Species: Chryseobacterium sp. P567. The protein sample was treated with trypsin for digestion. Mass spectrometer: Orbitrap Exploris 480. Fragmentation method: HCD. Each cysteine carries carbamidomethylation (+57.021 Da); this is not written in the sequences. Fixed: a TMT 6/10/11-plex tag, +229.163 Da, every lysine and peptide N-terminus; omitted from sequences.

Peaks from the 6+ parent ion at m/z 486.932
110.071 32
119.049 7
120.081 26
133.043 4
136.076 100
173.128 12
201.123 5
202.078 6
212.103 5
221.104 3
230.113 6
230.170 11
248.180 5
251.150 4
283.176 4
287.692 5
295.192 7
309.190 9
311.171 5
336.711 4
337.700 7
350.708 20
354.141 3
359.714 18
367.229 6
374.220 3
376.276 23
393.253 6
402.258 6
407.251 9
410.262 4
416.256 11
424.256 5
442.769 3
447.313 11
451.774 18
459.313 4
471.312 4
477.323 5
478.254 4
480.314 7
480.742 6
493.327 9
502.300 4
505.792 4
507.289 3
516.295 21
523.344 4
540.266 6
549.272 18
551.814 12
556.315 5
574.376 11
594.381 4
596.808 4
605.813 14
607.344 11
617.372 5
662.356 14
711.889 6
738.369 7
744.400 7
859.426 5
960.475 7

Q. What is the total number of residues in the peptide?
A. The peptide has 22 residues.

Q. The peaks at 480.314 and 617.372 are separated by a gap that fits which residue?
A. Spacing 137.058 -> histidine (H), residue mass 137.059.

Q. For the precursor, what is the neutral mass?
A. Neutral mass: 2915.548 Da; formula: (m/z − 1.00728) × 6.

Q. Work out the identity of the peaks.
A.
- 136.08: immonium Y
- 110.07: immonium H
- 376.28: y1
- 516.30: b7++
- 350.71: b4-H2O++
- 451.77: b6++
- 359.71: b4++
- 549.27: y7++
- 662.36: y9++
- 605.81: y8++
- 173.13: internal-TV-CO
- 551.81: b8++
- 230.17: cleaved tag
- 447.31: y2
- 607.34: y3
- 416.26: b5++
- 309.19: b3++
- 407.25: b5-H2O++
- 480.31: b2
- 744.40: y4
- 960.48: y6
- 367.23: b1
- 540.27: y7-H2O++
- 711.89: y10++
- 230.11: internal-GAT
- 480.74: y6++
- 212.10: internal-GAT-H2O
- 201.12: internal-TV
- 617.37: b3
- 859.43: y5
- 251.15: internal-IH
- 133.04: immonium C(cam)
- 596.81: y8-H2O++
- 507.29: b7-H2O++
- 354.14: internal-HTD
- 442.77: b6-H2O++

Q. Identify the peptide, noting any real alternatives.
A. HIHTLAEAYGATVILHTDHCAK
Conf.: confident, 99%

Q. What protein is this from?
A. Fructose-bisphosphate aldolase (EG352_15235, A0AAD1DWB6, Chryseobacterium indologenes), residues 89 to 110 (other genes whose proteins hold it: 2).